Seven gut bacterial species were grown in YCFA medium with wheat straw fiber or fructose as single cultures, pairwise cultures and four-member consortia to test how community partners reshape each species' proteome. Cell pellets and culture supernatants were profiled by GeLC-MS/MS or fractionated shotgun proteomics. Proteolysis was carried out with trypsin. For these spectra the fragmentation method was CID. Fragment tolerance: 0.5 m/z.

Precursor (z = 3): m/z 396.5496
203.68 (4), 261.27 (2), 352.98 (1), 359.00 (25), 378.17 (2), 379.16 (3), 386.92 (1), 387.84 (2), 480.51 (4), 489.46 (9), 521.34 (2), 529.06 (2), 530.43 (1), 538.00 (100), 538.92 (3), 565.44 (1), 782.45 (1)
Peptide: IPEVVEDMKK, probability 0.90
Mods: none
Monoisotopic mass: 1186.6268 Da
Explained intensity: 88%
Species: Butyrivibrio fibrisolvens
Order taken from the database: E3-D7, M8-K10
Peak identities: 203.68 = y3 2+, 359.00 = y9 3+, 480.51 = y8-H2O 2+, 489.46 = y8 2+, 538.00 = y9 2+, 782.45 = b7